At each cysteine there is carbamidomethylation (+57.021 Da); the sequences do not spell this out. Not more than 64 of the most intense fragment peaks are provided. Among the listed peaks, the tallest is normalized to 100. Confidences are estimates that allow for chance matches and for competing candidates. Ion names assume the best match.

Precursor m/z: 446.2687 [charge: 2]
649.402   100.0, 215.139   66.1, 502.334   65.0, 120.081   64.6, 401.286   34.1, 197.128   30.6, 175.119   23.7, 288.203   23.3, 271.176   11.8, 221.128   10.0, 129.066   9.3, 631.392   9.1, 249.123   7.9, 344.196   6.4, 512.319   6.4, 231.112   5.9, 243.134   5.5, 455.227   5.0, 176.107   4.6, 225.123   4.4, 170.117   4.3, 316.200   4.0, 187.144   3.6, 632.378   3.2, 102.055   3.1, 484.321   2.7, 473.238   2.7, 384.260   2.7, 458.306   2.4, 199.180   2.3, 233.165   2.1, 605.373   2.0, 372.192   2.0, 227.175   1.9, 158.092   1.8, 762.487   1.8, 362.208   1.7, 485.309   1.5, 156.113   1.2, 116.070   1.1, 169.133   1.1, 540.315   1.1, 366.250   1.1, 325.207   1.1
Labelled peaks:
- y1 +R, 175.12
- y2 +L, 288.20
- y3 +L, 401.29
- y4 +T, 502.33
- y5 +F, 649.40
- y5^2, 325.21
- y6 +L, 762.49
- b2 +EL, 243.13
- y1-NH3, 158.09
- y2-NH3, 271.18
- y3-NH3, 384.26
- y4-H2O, 484.32
- y4-NH3, 485.31
- y5-H2O, 631.39
- y5-NH3, 632.38
- y5-H2O^2, 316.20
- b2-H2O, 225.12
- b3-H2O, 372.19
- b4-H2O, 473.24
- a1, 102.06
- a2, 215.14
- a3, 362.21
- int. LL-CO, 199.18
- int. FT-CO, 221.13
- int. LL, 227.18
- int. FT-H2O, 231.11
- int. FT, 249.12
- imm. F, 120.08
Candidate sequences:
1. ELFTLLR, probability 75%

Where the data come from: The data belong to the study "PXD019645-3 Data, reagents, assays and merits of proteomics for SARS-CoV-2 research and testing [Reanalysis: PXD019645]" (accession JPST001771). The sample: material: cells. enzyme=trypsin. The instrument was Orbitrap Fusion Lumos.